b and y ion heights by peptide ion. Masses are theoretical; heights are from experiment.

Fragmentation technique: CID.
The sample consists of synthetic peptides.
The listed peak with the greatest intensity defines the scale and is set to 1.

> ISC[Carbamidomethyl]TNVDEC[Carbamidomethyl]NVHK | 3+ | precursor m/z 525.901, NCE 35
{192.124, 0.01} y3²⁺
{201.123, 0.08} b2
{249.145, 0.01} y4²⁺
{284.172, 0.02} y2
{329.160, 0.02} y5²⁺
{361.154, 0.01} b3
{383.240, 0.01} y3
{393.682, 0.06} y6²⁺
{451.195, 0.04} y7²⁺
{462.202, 0.07} b4
{497.283, 0.43} y4
{557.751, 0.06} y9²⁺
{576.245, 0.01} b5
{608.275, 0.17} y10²⁺
{657.314, 0.03} y5
{675.313, 0.02} b6
{688.290, 0.80} y11²⁺
{715.295, 0.04} b12²⁺
{731.806, 1.00} y12²⁺
{786.356, 0.03} y6
{790.340, 0.03} b7
{901.383, 0.02} y7
{919.383, 0.01} b8
{1000.452, 0.01} y8
{1114.495, 0.01} y9
{1193.456, 0.01} b10
{1215.542, 0.01} y10

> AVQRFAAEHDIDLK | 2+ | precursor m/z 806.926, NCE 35
{260.197, 0.05} y2
{299.171, 0.01} b3
{375.224, 0.02} y3
{435.222, 0.01} y7²⁺
{437.233, 0.01} b8²⁺
{455.272, 0.02} b4
{488.308, 0.07} y4
{505.762, 0.04} b9²⁺
{506.259, 0.01} y9²⁺
{563.275, 0.19} b10²⁺
{602.341, 0.01} b5
{603.335, 0.04} y5
{619.817, 0.08} b11²⁺
{673.378, 0.04} b6
{677.331, 1.00} b12²⁺
{733.873, 0.28} b13²⁺
{740.394, 0.07} y6
{744.415, 0.08} b7
{771.407, 0.01} y13²⁺
{869.436, 0.02} y7
{873.458, 0.14} b8
{940.473, 0.02} y8
{1010.517, 0.05} b9
{1011.511, 0.03} y9
{1125.544, 0.20} b10
{1158.579, 0.01} y10
{1238.628, 0.07} b11
{1314.680, 0.01} y11
{1353.655, 0.14} b12
{1466.739, 0.01} b13

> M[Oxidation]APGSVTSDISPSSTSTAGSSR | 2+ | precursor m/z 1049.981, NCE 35
{316.133, 0.01} b3
{349.183, 0.01} y3
{373.154, 0.01} b4
{406.204, 0.04} y4
{460.186, 0.04} b5
{477.242, 0.02} y5
{519.247, 0.01} y11²⁺
{559.254, 0.03} b6
{578.289, 0.02} y6
{619.305, 0.01} y13²⁺
{660.302, 0.03} b7
{665.321, 0.05} y7
{747.334, 0.01} b8
{766.369, 0.06} y8
{770.858, 0.01} y16²⁺
{820.392, 0.01} y17²⁺
{853.401, 0.04} y9
{862.361, 0.05} b9
{863.908, 0.01} y18²⁺
{940.945, 1.00} y20²⁺
{975.445, 0.17} b10
{976.464, 0.02} y21²⁺
{1037.486, 0.45} y11
{1062.477, 0.04} b11
{1124.518, 0.57} y12
{1159.530, 0.01} b12
{1237.602, 0.13} y13
{1246.562, 0.01} b13
{1333.594, 0.01} b14
{1352.629, 0.08} y14
{1434.642, 0.02} b15
{1439.661, 0.11} y15
{1540.708, 0.21} y16
{1622.721, 0.01} b17
{1639.777, 0.04} y17
{1693.759, 0.04} b18
{1726.809, 0.02} y18
{1750.780, 0.01} b19
{1783.830, 0.01} y19
{1837.812, 0.01} b20
{1880.883, 0.04} y20
{1924.844, 0.01} b21

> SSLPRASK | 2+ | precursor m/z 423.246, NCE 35
{147.113, 0.08} y1
{175.071, 0.08} b2
{231.145, 0.01} y4²⁺
{234.145, 0.01} y2
{271.158, 0.04} b5²⁺
{279.672, 0.06} y5²⁺
{288.155, 0.03} b3
{305.182, 0.02} y3
{306.677, 0.01} b6²⁺
{336.214, 0.32} y6²⁺
{350.193, 0.01} b7²⁺
{379.730, 0.11} y7²⁺
{385.208, 0.01} b4
{461.283, 0.03} y4
{541.309, 0.09} b5
{558.336, 1.00} y5
{612.346, 0.04} b6
{671.420, 0.14} y6
{699.378, 0.12} b7
{758.452, 0.01} y7

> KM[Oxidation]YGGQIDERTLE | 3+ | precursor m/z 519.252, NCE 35
{148.060, 0.03} y1
{220.104, 0.01} b3²⁺
{261.145, 0.03} y2
{276.138, 0.01} b2
{277.126, 0.01} b5²⁺
{324.172, 0.01} y5²⁺
{341.155, 0.08} b6²⁺
{362.192, 0.03} y3
{381.685, 0.09} y6²⁺
{397.697, 0.19} b7²⁺
{438.227, 0.17} y7²⁺
{455.210, 0.22} b8²⁺
{496.222, 0.02} b4
{502.256, 0.05} y8²⁺
{519.732, 0.01} b9²⁺
{530.767, 0.01} y9²⁺
{553.244, 0.02} b5
{559.278, 0.01} y10²⁺
{597.782, 0.08} b10²⁺
{640.810, 0.05} y11²⁺
{647.336, 0.10} y5
{648.306, 0.31} b11²⁺
{681.302, 0.24} b6
{704.848, 1.00} b12²⁺
{714.327, 0.05} y12²⁺
{762.363, 0.31} y6
{794.387, 0.05} b7
{875.447, 0.05} y7
{909.413, 0.01} b8
{1038.456, 0.01} b9
{1117.548, 0.01} y10
{1280.612, 0.01} y11
{1295.605, 0.01} b11

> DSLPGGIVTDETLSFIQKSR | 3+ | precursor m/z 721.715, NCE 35
{203.066, 0.01} b2
{262.151, 0.01} y2
{316.150, 0.02} b3
{316.198, 0.02} y5²⁺
{390.246, 0.01} y3
{413.203, 0.01} b4
{433.248, 0.01} y7²⁺
{470.225, 0.01} b5
{489.790, 0.01} y8²⁺
{518.305, 0.01} y4
{527.246, 0.01} b6
{540.314, 0.01} y9²⁺
{604.835, 0.01} y10²⁺
{631.389, 0.01} y5
{640.330, 0.01} b7
{662.349, 0.01} y11²⁺
{712.873, 0.03} y12²⁺
{739.398, 0.01} b8
{762.407, 0.03} y13²⁺
{778.457, 0.01} y6
{840.446, 0.01} b9
{847.460, 0.02} y15²⁺
{865.489, 0.01} y7
{875.970, 0.02} y16²⁺
{924.497, 1.00} y17²⁺
{951.496, 0.01} b18²⁺
{955.473, 0.01} b10
{978.573, 0.01} y8
{981.039, 0.02} y18²⁺
{1079.621, 0.01} y9
{1208.663, 0.01} y10
{1298.647, 0.01} b13

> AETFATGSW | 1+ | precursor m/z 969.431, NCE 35
{292.129, 0.02} y2
{302.135, 0.04} b3
{349.151, 0.01} y3
{449.203, 0.02} b4
{450.198, 0.22} y4
{520.240, 0.16} b5
{521.235, 0.26} y5
{621.288, 0.33} b6
{668.304, 0.21} y6
{678.309, 0.25} b7
{765.341, 1.00} b8
{769.352, 0.25} y7
{898.394, 0.01} y8

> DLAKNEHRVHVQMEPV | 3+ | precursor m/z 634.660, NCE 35
{214.629, 0.01} b4²⁺
{215.139, 1.00} y2
{229.118, 0.02} b2
{300.155, 0.01} b3
{336.172, 0.01} b6²⁺
{344.182, 0.04} y3
{404.701, 0.01} b7²⁺
{420.208, 0.01} y7²⁺
{428.250, 0.01} b4
{475.222, 0.03} y4
{482.752, 0.05} b8²⁺
{532.286, 0.09} b9²⁺
{542.293, 0.02} b5
{547.792, 0.02} y9²⁺
{600.815, 0.24} b10²⁺
{603.281, 0.17} y5
{616.322, 0.29} y10²⁺
{650.349, 0.25} b11²⁺
{671.336, 0.10} b6
{702.349, 0.03} y6
{714.379, 0.66} b12²⁺
{737.865, 0.04} y12²⁺
{779.899, 0.79} b13²⁺
{801.912, 0.05} y13²⁺
{808.395, 0.02} b7
{837.431, 0.17} y14²⁺
{839.408, 0.03} y7
{892.947, 0.05} b15²⁺
{938.476, 0.01} y8
{964.496, 0.01} b8
{1063.564, 0.02} b9
{1094.578, 0.01} y9
{1200.623, 0.01} b10
{1231.636, 0.01} y10
{1299.692, 0.01} b11
{1360.679, 0.01} y11
{1427.750, 0.01} b12

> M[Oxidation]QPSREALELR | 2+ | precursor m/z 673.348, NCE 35
{276.101, 0.03} b2
{288.203, 1.00} y2
{301.187, 0.44} y5²⁺
{373.154, 0.52} b3
{373.169, 0.52} b6²⁺
{417.246, 0.02} y3
{443.759, 0.01} y7²⁺
{460.186, 0.01} b4
{465.229, 0.01} b8²⁺
{487.275, 0.01} y8²⁺
{529.750, 0.03} b9²⁺
{530.330, 0.05} y4
{535.801, 0.08} y9²⁺
{599.831, 0.06} y10²⁺
{601.367, 0.14} y5
{616.287, 0.05} b5
{730.409, 0.06} y6
{745.330, 0.07} b6
{816.367, 0.02} b7
{886.510, 0.01} y7
{929.451, 0.06} b8
{1058.494, 0.97} b9
{1070.595, 0.02} y9
{1171.578, 0.12} b10
{1198.654, 0.01} y10

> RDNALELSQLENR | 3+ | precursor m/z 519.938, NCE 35
{175.119, 0.03} y1
{229.111, 0.01} b4²⁺
{266.148, 0.01} y4²⁺
{272.135, 0.02} b2
{285.653, 0.04} b5²⁺
{289.162, 0.11} y2
{330.177, 0.04} y5²⁺
{350.175, 0.06} b6²⁺
{373.693, 0.08} y6²⁺
{386.178, 0.01} b3
{406.717, 0.26} b7²⁺
{418.204, 0.48} y3
{430.235, 0.08} y7²⁺
{450.233, 0.36} b8²⁺
{457.215, 0.05} b4
{494.757, 0.02} y8²⁺
{514.262, 0.11} b9²⁺
{531.289, 0.32} y4
{551.299, 0.01} y9²⁺
{570.804, 1.00} b10²⁺
{635.325, 0.22} b11²⁺
{643.839, 0.01} y11²⁺
{659.347, 0.15} y5
{692.347, 0.14} b12²⁺
{699.342, 0.24} b6
{701.352, 0.02} y12²⁺
{746.379, 0.15} y6
{812.426, 0.15} b7
{859.463, 0.03} y7
{899.458, 0.03} b8
{988.506, 0.01} y8
{1027.517, 0.04} b9
{1101.590, 0.01} y9

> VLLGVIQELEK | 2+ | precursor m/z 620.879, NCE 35
{213.160, 0.18} b2
{276.155, 0.06} y2
{326.244, 0.09} b3
{380.216, 0.01} y6²⁺
{383.265, 0.10} b4
{389.239, 0.04} y3
{429.750, 0.01} y7²⁺
{458.261, 0.01} y8²⁺
{482.334, 0.48} b5
{514.803, 0.77} y9²⁺
{518.282, 0.17} y4
{571.345, 0.08} y10²⁺
{595.418, 0.25} b6
{646.341, 0.33} y5
{723.476, 0.11} b7
{759.425, 1.00} y6
{852.519, 0.07} b8
{858.493, 0.16} y7
{915.515, 0.67} y8
{965.603, 0.18} b9
{1028.599, 0.72} y9
{1094.646, 0.17} b10
{1141.683, 0.01} y10

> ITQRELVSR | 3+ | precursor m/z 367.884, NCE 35
{175.119, 0.01} y1
{181.113, 0.01} y3²⁺
{215.139, 0.19} b2
{237.655, 0.01} y4²⁺
{250.153, 0.02} b4²⁺
{262.151, 0.09} y2
{302.177, 0.01} y5²⁺
{314.674, 0.05} b5²⁺
{343.198, 0.01} b3
{361.219, 0.19} y3
{380.227, 0.05} y6²⁺
{420.751, 0.04} b7²⁺
{444.257, 0.97} y7²⁺
{464.267, 0.01} b8²⁺
{474.303, 0.03} y4
{494.780, 1.00} y8²⁺
{603.346, 0.01} y5
{628.341, 0.03} b5
{741.425, 0.01} b6

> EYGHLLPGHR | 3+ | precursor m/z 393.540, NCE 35
{156.593, 0.01} y2²⁺
{175.119, 0.03} y1
{185.103, 0.01} y3²⁺
{233.630, 1.00} y4²⁺
{244.100, 0.01} b4²⁺
{290.172, 0.04} y5²⁺
{300.642, 0.02} b5²⁺
{312.178, 0.04} y2
{346.714, 0.04} y6²⁺
{350.135, 0.02} b3
{357.184, 0.12} b6²⁺
{369.199, 0.12} y3
{405.711, 0.01} b7²⁺
{415.243, 0.01} y7²⁺
{434.222, 0.01} b8²⁺
{443.754, 0.07} y8²⁺
{466.252, 0.97} y4
{487.194, 0.01} b4
{502.751, 0.01} b9²⁺
{525.286, 0.01} y9²⁺
{579.336, 0.01} y5
{600.278, 0.01} b5
{692.420, 0.01} y6
{713.362, 0.02} b6